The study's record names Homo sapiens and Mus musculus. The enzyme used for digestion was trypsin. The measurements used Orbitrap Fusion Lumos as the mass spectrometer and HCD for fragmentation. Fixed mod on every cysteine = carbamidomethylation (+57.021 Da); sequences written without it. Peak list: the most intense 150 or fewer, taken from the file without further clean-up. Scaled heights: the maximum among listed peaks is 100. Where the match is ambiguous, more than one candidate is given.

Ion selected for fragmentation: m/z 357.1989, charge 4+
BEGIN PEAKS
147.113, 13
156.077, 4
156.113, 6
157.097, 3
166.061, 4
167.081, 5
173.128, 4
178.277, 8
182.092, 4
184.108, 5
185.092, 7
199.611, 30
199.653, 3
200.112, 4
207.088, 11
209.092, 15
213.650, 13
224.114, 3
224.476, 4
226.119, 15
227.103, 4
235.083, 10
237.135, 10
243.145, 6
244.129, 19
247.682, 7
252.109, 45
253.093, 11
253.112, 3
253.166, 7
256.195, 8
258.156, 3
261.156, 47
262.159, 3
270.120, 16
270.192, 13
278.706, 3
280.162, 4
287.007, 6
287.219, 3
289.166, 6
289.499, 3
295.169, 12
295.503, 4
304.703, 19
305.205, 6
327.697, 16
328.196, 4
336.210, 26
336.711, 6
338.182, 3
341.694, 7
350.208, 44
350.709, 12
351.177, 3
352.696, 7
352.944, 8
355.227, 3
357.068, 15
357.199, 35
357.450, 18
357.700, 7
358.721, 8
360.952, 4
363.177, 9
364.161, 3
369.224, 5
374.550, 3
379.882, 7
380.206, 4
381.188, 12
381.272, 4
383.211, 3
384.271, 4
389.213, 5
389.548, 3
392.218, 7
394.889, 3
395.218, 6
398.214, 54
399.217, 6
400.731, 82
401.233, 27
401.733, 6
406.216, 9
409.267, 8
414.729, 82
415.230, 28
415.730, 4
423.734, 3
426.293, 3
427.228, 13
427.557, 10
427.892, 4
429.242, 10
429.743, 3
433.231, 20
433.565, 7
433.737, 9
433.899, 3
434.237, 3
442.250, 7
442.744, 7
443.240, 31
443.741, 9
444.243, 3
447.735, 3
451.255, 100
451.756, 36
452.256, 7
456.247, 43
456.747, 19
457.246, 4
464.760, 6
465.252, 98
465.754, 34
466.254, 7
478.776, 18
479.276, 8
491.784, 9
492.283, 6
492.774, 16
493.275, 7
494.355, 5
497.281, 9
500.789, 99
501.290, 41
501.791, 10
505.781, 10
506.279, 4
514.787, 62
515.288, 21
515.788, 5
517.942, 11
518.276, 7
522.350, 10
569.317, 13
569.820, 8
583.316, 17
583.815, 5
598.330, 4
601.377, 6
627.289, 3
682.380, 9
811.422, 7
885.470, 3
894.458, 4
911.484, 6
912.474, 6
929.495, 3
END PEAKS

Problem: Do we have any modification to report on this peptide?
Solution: None to report.

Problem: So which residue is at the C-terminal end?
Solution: It is lysine (K).

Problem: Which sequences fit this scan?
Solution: IRRLCETVHNK (99%)

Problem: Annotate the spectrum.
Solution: 147.113 = y1, 261.156 = y2, 398.214 = y3, 199.611 = y3(2+), 497.281 = y4, 598.330 = y5, 270.192 = b2, 426.293 = b3, 213.650 = b3(2+), 350.208 = b5(2+), 414.729 = b6(2+), 929.495 = b7, 465.252 = b7(2+), 514.787 = b8(2+), 583.316 = b9(2+), 389.213 = b9(3+), 427.228 = b10(3+), 243.145 = y2-18, 244.129 = y2-17, 380.206 = y3-18, 381.188 = y3-17, 253.166 = b2-17, 409.267 = b3-17, 522.350 = b4-17, 682.380 = b5-17, 341.694 = b5-17(2+), 811.422 = b6-17, 406.216 = b6-17(2+), 911.484 = b7-18, 912.474 = b7-17, 456.247 = b7-18(2+), 505.781 = b8-18(2+), 352.696 = precursor-18(4+), 352.944 = precursor-17(4+), 357.199 = precursor(4+), 224.114 = int. HN-28, 237.135 = int. VH, 252.109 = int. HN, 338.182 = int. TVH, 351.177 = int. VHN, 200.112 = y3(2+) 13C, 253.112 = int. HN 13C, 262.159 = y2 13C, 350.709 = b5(2+) 13C, 357.450 = precursor(4+) 13C, 357.700 = precursor(4+) 13C2, 389.548 = b9(3+) 13C, 399.217 = y3 13C, 415.230 = b6(2+) 13C, 415.730 = b6(2+) 13C2, 456.747 = b7-18(2+) 13C, 457.246 = b7-18(2+) 13C2, 465.754 = b7(2+) 13C, 466.254 = b7(2+) 13C2, 506.279 = b8-18(2+) 13C, 515.288 = b8(2+) 13C, 515.788 = b8(2+) 13C2, 583.815 = b9(2+) 13C